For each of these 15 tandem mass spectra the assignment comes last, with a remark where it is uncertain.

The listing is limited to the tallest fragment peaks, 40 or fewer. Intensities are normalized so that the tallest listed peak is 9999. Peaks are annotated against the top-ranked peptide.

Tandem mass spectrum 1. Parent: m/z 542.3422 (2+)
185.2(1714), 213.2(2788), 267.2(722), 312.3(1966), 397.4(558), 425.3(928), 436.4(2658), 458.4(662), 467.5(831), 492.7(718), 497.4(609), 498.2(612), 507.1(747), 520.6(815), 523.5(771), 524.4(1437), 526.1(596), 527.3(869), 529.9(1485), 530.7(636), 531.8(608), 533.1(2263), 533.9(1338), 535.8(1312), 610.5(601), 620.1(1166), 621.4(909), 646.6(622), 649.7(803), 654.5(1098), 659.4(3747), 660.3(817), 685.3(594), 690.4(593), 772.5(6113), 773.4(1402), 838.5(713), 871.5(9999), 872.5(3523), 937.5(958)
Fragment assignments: y6 at 659.4, y7 +L at 772.5, y8 +V at 871.5, y8 2+ at 436.4, b2 +VL at 213.2, b3 +V at 312.3, b4 +L at 425.3, b8 at 838.5, b9 +V at 937.5, y5-NH3 at 527.3, a2 at 185.2, a4 at 397.4, y6 M+1 at 660.3, y7 M+1 at 773.4, y8 M+1 at 872.5
Top candidate: VLVLDQGLVK, 0.99
Intensity explained: 63%
Bonds covered: 5 of 9
Neutral mass: 1082.670 Da

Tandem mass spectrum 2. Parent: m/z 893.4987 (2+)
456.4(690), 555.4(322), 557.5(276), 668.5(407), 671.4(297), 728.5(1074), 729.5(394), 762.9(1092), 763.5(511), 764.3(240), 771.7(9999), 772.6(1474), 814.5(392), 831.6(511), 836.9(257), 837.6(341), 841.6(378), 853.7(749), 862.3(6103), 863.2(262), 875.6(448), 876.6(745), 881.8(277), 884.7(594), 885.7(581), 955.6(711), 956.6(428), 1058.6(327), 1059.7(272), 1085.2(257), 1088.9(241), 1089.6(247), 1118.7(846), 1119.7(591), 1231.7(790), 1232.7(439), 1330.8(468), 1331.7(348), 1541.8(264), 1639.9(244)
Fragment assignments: y4 at 456.4, y5 +T at 557.5, y6 +N at 671.4, y7 +G at 728.5, y8 +I at 841.6, y9 +N at 955.6, y10 +Y at 1118.7, y11 +L at 1231.7, y14 +PNV at 1541.8, y14 2+ at 771.7, b5 at 555.4, b6 +L at 668.5, b7 +Y at 831.6, b9 +NI at 1058.6, b15 at 1639.9, b7-NH3 at 814.5, y14-H2O 2+ or y14-NH3 2+ at 762.9, p-H2O 2+ at 884.7, y7 M+1 at 729.5, y9 M+1 at 956.6, b9 M+1 at 1059.7, y10 M+1 at 1119.7, y11 M+1 at 1232.7
Top candidate: IMPNVLYNIGNTPLVK, 0.99
Intensity explained: 61%
Bonds covered: 10 of 15
Neutral mass: 1784.983 Da

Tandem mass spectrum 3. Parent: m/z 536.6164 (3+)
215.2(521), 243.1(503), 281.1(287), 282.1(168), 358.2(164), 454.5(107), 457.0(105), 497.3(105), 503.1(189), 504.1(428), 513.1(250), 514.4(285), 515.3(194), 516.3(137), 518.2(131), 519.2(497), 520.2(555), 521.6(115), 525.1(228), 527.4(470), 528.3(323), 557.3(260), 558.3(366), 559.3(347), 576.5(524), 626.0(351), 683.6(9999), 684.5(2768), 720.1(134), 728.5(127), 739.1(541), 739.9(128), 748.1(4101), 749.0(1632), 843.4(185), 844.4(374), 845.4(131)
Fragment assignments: y9 2+ at 576.5, y10 2+ +V at 626.0, y11 2+ +D at 683.6, y12 2+ +E at 748.1, b2 +IE at 243.1, a2 at 215.2
Top candidate: IEDVLMFDELQKK, 0.99
Intensity explained: 58%
Bonds covered: 4 of 12
Neutral mass: 1606.827 Da

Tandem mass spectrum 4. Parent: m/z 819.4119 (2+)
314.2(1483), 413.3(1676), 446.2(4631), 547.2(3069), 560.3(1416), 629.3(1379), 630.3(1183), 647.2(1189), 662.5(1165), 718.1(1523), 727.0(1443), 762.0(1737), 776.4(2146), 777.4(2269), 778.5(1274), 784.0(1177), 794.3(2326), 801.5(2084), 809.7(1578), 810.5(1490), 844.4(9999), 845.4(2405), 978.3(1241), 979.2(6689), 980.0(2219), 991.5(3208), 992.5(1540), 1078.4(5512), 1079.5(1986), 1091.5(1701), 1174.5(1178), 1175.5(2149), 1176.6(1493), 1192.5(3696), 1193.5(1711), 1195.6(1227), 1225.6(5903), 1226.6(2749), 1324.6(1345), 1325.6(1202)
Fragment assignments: y4 at 446.2, y5 +T at 547.2, y8 +PSL at 844.4, y9 +F at 991.5, y10 +S at 1078.4, y11 +F at 1225.6, y12 +V at 1324.6, y13 2+ +Q at 727.0, b3 +NAQ at 314.2, b4 +V at 413.3, b5 +F at 560.3, b6 +S at 647.2, b7 +F at 794.3, b9 +PS at 978.3, b10 +L at 1091.5, b11 +T at 1192.5, b6-H2O at 629.3, b7-H2O at 776.4, b7-NH3 at 777.4, b11-H2O at 1174.5, b11-NH3 at 1175.5, b7-NH3 M+1 at 778.5, y8 M+1 at 845.4, y9 M+1 at 992.5, y10 M+1 at 1079.5, b11-NH3 M+1 at 1176.6, b11 M+1 at 1193.5, y11 M+1 at 1226.6, y12 M+1 at 1325.6
Top candidate: NAQVFSFPSLTPDSK, 0.99
Intensity explained: 77%
Bonds covered: 9 of 14
Neutral mass: 1636.809 Da

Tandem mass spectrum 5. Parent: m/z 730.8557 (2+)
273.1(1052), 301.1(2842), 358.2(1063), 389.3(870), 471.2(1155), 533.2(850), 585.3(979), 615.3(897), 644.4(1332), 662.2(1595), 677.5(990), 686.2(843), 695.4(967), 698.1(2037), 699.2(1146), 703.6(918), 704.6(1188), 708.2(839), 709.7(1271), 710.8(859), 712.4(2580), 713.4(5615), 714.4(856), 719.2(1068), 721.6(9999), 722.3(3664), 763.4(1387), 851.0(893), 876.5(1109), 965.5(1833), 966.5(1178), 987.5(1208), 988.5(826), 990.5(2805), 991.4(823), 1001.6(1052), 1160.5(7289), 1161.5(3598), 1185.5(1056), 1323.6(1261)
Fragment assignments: y5 at 533.2, y6 +E at 662.2, y7 +T at 763.4, y8 +L at 876.5, y9 +N at 990.5, y11 +GI at 1160.5, y12 +Y at 1323.6, b2 +HY at 301.1, b3 +G at 358.2, b4 +I at 471.2, b5 +N at 585.3, b11 at 1185.5, a2 at 273.1, p-H2O 2+ at 721.6, y9 M+1 at 991.4, y11 M+1 at 1161.5
Top candidate: HYGINLTEEGAEK, 0.99
Intensity explained: 53%
Bonds covered: 9 of 12
Neutral mass: 1459.697 Da

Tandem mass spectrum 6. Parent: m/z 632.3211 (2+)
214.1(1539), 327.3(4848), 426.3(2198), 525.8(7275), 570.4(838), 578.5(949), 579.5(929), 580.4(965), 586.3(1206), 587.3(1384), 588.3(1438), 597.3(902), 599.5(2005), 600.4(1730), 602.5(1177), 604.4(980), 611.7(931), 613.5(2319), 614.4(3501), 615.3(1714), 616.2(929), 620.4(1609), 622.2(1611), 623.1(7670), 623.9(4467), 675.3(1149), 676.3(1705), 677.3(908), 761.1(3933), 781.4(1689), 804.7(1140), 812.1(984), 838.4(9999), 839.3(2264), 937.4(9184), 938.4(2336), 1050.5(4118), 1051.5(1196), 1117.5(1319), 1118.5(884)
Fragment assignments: y7 at 781.4, y8 +G at 838.4, y9 +V at 937.4, y10 +I at 1050.5, y10 2+ at 525.8, b2 +NV at 214.1, b3 +I at 327.3, b4 +V at 426.3, b6 +GN at 597.3, b11 at 1117.5, p-H2O 2+ at 623.1, y8 M+1 at 839.3, y9 M+1 at 938.4, y10 M+1 at 1051.5, b11 M+1 at 1118.5
Top candidate: NVIVGNNSM[Oxidation]ATK, 0.99
Intensity explained: 59%
Bonds covered: 6 of 11
Neutral mass: 1262.628 Da

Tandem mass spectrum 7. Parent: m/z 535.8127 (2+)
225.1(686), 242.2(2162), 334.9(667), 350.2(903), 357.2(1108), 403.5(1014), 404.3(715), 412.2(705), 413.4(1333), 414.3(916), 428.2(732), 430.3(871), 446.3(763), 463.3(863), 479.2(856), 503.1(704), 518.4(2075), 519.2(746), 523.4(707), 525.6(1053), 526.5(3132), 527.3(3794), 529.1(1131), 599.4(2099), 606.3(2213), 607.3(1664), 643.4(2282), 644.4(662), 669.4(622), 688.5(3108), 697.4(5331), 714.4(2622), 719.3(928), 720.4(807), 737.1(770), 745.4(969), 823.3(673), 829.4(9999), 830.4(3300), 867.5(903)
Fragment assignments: y4 at 430.3, y7 +GGV at 643.4, y8 +A at 714.4, y9 +D at 829.4, y10 2+ +Q at 479.2, b2 +LQ at 242.2, b3 +D at 357.2, b4 +A at 428.2, b9 at 867.5, y4-H2O at 412.2, y8-NH3 at 697.4, b2-NH3 at 225.1, p-H2O 2+ at 526.5, y7 M+1 at 644.4, y9 M+1 at 830.4
Top candidate: LQDAGGVIIGK, 0.99
Intensity explained: 53%
Bonds covered: 6 of 10
Neutral mass: 1069.611 Da

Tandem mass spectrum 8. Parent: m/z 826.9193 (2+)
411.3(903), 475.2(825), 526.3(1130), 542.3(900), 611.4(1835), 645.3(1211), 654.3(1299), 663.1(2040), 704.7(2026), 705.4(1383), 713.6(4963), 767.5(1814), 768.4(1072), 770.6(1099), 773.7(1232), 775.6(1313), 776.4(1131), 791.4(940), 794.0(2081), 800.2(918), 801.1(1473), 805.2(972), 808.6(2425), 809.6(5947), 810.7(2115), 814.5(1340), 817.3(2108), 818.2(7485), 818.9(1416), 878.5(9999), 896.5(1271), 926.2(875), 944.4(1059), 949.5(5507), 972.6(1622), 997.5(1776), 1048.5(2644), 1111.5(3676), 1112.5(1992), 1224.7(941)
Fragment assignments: y3 +VHR at 411.3, y4 +D at 526.3, y5 +Q at 654.3, y6 +L at 767.5, y7 +E at 896.5, y8 +T at 997.5, y9 +N at 1111.5, y10 +I at 1224.7, y12 2+ +SN at 713.6, b5 at 542.3, y7-H2O at 878.5, p-H2O 2+ at 818.2, y6 M+1 at 768.4, y9 M+1 at 1112.5
Top candidate: NLSNINTELQDVHR, 0.99
Intensity explained: 45%
Bonds covered: 9 of 13
Neutral mass: 1651.824 Da

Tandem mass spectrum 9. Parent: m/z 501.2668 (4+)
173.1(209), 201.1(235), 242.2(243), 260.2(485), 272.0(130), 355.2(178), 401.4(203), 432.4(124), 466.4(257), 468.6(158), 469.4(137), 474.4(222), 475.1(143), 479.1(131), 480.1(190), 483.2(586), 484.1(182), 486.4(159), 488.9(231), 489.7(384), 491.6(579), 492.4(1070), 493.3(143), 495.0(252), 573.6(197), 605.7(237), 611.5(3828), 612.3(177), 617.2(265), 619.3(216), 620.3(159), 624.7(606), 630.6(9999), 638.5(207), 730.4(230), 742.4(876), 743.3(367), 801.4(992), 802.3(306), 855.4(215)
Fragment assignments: y8 2+ at 466.4, y11 2+ +ETN at 638.5, y16 3+ at 611.5, y17 3+ +G at 630.6
Top candidate: LGGNKEQETNEKEIIATK, 0.99
Intensity explained: 56%
Bonds covered: 4 of 17
Neutral mass: 2001.038 Da

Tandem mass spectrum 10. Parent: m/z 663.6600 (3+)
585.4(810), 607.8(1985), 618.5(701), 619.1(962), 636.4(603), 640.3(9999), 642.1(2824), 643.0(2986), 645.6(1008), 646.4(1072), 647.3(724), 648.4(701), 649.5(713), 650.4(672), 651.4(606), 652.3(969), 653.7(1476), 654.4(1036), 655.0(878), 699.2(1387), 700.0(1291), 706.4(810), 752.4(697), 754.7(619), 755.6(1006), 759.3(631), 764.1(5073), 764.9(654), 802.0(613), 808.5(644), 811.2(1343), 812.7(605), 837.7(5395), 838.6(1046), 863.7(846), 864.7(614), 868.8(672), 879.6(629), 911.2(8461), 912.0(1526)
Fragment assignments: y10 2+ at 585.4, y11 2+ +L at 642.1, y12 2+ +D at 699.2, y13 2+ +E at 764.1, y14 2+ +F at 837.7, y15 2+ +F at 911.2, y15 3+ at 607.8, y16 3+ +P at 640.3
Top candidate: APFFEDLFDM[Oxidation]LKSEGVK, 0.90
Intensity explained: 55%
Bonds covered: 7 of 16
Neutral mass: 1987.958 Da

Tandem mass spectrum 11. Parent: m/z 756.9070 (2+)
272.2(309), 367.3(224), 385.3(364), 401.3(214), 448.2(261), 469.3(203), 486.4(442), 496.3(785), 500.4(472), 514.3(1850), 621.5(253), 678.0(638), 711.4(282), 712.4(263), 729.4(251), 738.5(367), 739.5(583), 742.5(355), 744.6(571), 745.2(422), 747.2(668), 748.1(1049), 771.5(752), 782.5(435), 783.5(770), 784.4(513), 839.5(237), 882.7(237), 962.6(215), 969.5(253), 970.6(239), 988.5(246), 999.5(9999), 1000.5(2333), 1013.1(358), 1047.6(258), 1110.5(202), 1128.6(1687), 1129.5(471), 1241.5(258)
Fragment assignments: y4 at 448.2, y7 +PLI at 771.5, y9 +PM at 999.5, y9 2+ at 500.4, y10 +E at 1128.6, y11 2+ +L at 621.5, y12 2+ +L at 678.0, b3 +SAL at 272.2, b4 +L at 385.3, b5 +E at 514.3, b7 +PM at 742.5, b8 +P at 839.5, y10-H2O at 1110.5, b4-H2O at 367.3, b5-H2O at 496.3, b10-H2O at 1047.6, a5 at 486.4, p-H2O 2+ at 748.1, y9 M+1 at 1000.5, y10 M+1 at 1129.5
Top candidate: SALLEPMPLIEGSR, 0.99
Intensity explained: 76%
Bonds covered: 7 of 13
Neutral mass: 1511.799 Da

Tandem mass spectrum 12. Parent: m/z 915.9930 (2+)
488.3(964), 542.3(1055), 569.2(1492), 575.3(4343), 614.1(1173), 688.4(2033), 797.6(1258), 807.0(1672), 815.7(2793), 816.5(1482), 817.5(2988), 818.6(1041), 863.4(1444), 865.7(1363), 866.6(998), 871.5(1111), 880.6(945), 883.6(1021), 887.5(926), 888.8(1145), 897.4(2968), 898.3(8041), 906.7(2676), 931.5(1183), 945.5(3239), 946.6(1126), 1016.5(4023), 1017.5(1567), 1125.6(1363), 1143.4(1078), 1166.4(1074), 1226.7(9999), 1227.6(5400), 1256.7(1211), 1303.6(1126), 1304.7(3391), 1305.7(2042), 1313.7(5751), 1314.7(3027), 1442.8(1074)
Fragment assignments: y4 at 488.3, y5 +S at 575.3, y6 +I at 688.4, y7 +E at 817.5, y8 +Q at 945.5, y9 +A at 1016.5, y11 +PI at 1226.7, y11 2+ at 614.1, y12 +S at 1313.7, y13 +E at 1442.8, b11 at 1143.4, b12 +I at 1256.7, b11-H2O at 1125.6, y7 M+1 at 818.6, y8 M+1 at 946.6, y9 M+1 at 1017.5, y11 M+1 at 1227.6, y12 M+1 at 1314.7
Top candidate: VTSTESPIAQEISTVLR, 0.99
Intensity explained: 56%
Bonds covered: 9 of 16
Neutral mass: 1829.971 Da

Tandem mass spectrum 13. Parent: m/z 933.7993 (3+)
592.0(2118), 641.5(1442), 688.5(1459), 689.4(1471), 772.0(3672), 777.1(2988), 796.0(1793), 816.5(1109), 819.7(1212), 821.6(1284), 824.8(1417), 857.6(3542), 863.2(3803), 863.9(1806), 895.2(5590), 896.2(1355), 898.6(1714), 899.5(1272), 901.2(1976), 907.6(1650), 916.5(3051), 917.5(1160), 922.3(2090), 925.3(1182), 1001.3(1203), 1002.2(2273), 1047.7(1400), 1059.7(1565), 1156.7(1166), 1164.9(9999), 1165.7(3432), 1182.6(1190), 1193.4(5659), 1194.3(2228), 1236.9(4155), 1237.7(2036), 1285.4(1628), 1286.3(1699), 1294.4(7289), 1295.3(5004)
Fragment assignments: y8 at 816.5, y12 at 1182.6, y12 2+ at 592.0, y13 2+ +V at 641.5, y15 2+ +NF at 772.0, y16 2+ +V at 821.6, y17 2+ +F at 895.2, y19 2+ +NV at 1001.3, y22 2+ +PND at 1164.9, y22 3+ at 777.1, y23 2+ +G at 1193.4, y23 3+ at 796.0, y24 2+ +S at 1236.9, y24 3+ at 824.8, y25 2+ +D at 1294.4, y25 3+ at 863.2
Top candidate: VIDSGPNDNVFVNFVDHGGPGIVAFGR, 0.90
Intensity explained: 54%
Bonds covered: 11 of 26
Neutral mass: 2798.376 Da

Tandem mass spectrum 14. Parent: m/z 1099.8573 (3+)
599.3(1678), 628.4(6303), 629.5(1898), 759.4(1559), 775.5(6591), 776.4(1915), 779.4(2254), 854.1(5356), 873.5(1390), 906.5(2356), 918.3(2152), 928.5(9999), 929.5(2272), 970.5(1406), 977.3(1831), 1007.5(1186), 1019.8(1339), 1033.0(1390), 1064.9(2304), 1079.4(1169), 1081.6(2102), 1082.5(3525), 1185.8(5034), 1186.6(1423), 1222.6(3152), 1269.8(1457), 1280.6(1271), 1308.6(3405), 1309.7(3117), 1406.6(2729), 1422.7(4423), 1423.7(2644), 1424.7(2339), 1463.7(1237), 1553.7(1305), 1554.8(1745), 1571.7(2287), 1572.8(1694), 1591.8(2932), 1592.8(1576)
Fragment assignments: y5 at 599.3, y8 +PTM at 928.5, y16 2+ at 854.1, y17 2+ +Q at 918.3, b9 at 970.5, b13 at 1463.7, b14 +Q at 1591.8, b16 2+ +PG at 873.5, b22 2+ at 1185.8, y8 M+1 at 929.5, b14 M+1 at 1592.8
Top candidate: MQGQQIGQVSQMFQPGSAGYFVPTMPQAQR, 0.60
Neutral mass: 3296.550 Da

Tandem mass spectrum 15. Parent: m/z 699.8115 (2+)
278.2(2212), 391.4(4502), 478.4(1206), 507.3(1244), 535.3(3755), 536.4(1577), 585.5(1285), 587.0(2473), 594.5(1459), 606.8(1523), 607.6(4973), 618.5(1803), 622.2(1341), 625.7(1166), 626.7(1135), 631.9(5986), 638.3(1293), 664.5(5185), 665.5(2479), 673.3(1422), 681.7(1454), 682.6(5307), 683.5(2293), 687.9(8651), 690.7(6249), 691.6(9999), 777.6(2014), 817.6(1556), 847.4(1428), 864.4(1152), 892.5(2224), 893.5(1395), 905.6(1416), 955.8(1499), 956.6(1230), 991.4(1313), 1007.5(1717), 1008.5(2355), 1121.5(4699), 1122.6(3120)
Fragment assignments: y3 +PFK at 391.4, y4 +S at 478.4, y5 +G at 535.3, y6 +E at 664.5, y7 +I at 777.6, y8 +D at 892.5, y9 +D at 1007.5, y10 +N at 1121.5, y11 2+ +N at 618.5, b2 +YN at 278.2, b4 +ND at 507.3, b5 +D at 622.2, b7 +IE at 864.4, b9 +GS at 1008.5, b7-NH3 at 847.4, b9-NH3 at 991.4, p-H2O 2+ at 690.7, y5 M+1 at 536.4, y6 M+1 at 665.5, y8 M+1 at 893.5, y10 M+1 at 1122.6
Top candidate: YNNDDIEGSPFK, 0.99
Intensity explained: 49%
Bonds covered: 9 of 11
Neutral mass: 1397.608 Da

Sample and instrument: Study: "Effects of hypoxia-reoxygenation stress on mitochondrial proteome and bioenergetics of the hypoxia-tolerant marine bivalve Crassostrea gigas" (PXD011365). Derived from Magallana gigas. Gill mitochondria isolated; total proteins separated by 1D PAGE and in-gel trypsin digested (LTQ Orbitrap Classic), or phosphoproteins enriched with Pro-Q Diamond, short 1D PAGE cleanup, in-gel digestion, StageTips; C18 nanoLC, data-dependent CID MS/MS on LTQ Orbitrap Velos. Experimental condition: material: gill mitochondria; extract: phosphoprotein-enriched mitochondrial proteins. The peptides result from digestion with trypsin. Fragment m/z values are accurate only to about 0.5.